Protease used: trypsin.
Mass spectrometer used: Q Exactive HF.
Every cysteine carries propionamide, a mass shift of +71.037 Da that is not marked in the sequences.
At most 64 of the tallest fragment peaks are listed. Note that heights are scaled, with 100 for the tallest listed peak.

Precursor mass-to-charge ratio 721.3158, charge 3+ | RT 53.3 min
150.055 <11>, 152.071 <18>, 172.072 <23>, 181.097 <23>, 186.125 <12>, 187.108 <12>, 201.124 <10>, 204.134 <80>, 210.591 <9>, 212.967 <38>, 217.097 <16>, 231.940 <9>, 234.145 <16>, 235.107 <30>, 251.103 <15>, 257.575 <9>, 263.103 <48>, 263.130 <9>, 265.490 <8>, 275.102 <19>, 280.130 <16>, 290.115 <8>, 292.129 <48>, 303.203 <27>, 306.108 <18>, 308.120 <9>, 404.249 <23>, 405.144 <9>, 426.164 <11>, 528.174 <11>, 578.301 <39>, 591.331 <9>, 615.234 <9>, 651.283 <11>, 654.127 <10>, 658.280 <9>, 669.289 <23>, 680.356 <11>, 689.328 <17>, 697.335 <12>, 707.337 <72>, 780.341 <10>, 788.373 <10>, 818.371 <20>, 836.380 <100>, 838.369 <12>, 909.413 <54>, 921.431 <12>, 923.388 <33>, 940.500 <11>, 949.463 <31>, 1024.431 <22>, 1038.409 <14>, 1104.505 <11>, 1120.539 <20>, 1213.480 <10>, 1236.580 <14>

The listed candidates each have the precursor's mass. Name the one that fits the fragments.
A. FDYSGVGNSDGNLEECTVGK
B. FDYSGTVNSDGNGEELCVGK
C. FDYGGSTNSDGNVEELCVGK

FDYSGVGNSDGNLEECTVGK, listed as A. Match counts for b and y ions: 12 for A, 4 for B and 4 for C.

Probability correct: 99%
Peak identities: y2 = 204.134; y3 = 303.203; y4 = 404.249; y5 = 578.301; y6 = 707.337; y7 = 836.380; y8 = 949.463; y10 = 1120.539; b2 = 263.103; b3 = 426.164; b6 = 669.289; b12 = 1213.480; y2-H2O = 186.125; y2-NH3 = 187.108; y6-H2O = 689.328; y7-H2O = 818.371; b6-H2O = 651.283; a2 = 235.107; internal-GN = 172.072; internal-TV = 201.124; internal-YS = 251.103; internal-ECT = 405.144